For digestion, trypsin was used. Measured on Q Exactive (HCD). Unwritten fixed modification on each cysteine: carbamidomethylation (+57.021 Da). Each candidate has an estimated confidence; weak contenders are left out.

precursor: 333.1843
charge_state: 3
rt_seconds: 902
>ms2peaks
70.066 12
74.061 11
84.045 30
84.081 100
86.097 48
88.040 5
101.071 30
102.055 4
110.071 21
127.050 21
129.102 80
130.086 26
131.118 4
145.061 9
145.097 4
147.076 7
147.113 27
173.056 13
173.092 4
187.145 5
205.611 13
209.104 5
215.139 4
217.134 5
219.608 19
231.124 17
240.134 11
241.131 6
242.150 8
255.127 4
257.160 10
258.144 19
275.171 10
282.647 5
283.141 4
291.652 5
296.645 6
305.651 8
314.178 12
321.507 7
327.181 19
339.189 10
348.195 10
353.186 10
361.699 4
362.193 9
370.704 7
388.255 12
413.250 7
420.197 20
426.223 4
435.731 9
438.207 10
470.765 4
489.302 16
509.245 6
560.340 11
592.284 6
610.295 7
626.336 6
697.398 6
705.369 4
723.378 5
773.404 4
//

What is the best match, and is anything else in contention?
* GDKHATLQK, 0.99

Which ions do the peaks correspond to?
m/z 74.061: y1++
m/z 84.045: immonium Q-NH3
m/z 84.081: immonium K-NH3
m/z 86.097: immonium L/I
m/z 88.040: immonium D
m/z 101.071: immonium Q
m/z 110.071: immonium H
m/z 129.102: y1-H2O
m/z 130.086: y1-NH3
m/z 145.061: a2
m/z 145.097: internal AT-CO
m/z 147.113: y1
m/z 173.056: b2
m/z 173.092: internal AT
m/z 187.145: internal TL-CO
m/z 209.104: internal HA
m/z 215.139: internal TL
m/z 219.608: b4++
m/z 242.150: internal LQ
m/z 255.127: b5++
m/z 257.160: y2-H2O
m/z 258.144: y2-NH3
m/z 275.171: y2
m/z 283.141: b3-H2O
m/z 296.645: b6-H2O++
m/z 305.651: b6++
m/z 314.178: y8+++
m/z 327.181: precursor-H2O+++
m/z 353.186: b7-H2O++
m/z 362.193: b7++
m/z 388.255: y3
m/z 413.250: y7++
m/z 420.197: b4-H2O
m/z 426.223: b8++
m/z 438.207: b4
m/z 470.765: y8++
m/z 489.302: y4
m/z 509.245: b5
m/z 560.340: y5
m/z 592.284: b6-H2O
m/z 610.295: b6
m/z 697.398: y6
m/z 705.369: b7-H2O
m/z 723.378: b7